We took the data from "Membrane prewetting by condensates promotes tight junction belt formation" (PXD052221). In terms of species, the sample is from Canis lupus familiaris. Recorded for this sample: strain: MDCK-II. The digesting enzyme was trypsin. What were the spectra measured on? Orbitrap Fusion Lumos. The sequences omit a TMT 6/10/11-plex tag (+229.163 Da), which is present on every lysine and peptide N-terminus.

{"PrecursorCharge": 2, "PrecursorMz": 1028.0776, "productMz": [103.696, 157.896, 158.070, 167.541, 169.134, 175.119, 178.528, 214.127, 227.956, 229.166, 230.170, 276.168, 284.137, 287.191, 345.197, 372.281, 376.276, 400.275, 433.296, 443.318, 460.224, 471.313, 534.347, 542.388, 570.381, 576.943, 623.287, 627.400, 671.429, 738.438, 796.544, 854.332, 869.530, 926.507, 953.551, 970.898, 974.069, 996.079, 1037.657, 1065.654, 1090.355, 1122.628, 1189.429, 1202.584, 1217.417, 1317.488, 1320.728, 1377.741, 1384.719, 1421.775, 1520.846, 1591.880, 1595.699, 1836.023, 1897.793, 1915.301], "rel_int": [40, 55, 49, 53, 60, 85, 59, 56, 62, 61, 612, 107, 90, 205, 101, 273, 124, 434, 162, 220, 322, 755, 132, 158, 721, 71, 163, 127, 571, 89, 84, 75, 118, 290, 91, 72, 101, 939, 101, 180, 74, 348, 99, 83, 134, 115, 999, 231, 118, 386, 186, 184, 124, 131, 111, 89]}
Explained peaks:
y13-CH4SO 1320.73
precursor-CH4SO^2 996.08
b3 471.31
b4 570.38
tag ion 230.17
b5 671.43
b2 400.28
y14-CH4SO 1421.78
y11-CH4SO 1122.63
y9-CH4SO 926.51
a2 372.28
a3 443.32
b1 287.19
y15-CH4SO 1520.85
y16-CH4SO 1591.88
b9 1065.65
a4 542.39
y13 1384.72
b7 869.53
y2 276.17
a9 1037.66
y1 175.12
Candidate sequences:
1. GLAVTPTPVPVVGSQM(+15.99)TR 85%
2. GLAVTPTPVP(+15.99)VVGSQMTR 15%
Modifications: oxidation on M16; Formula: C87[13C]4H156N23[15N]O27S; Error: +0.5 ppm; Intensity explained: 70%; Neutral mass: 2054.141 Da; Specificity: one end was not made by the enzyme; Order not shown by the fragments: P6-T7, P8-V9, P10-M16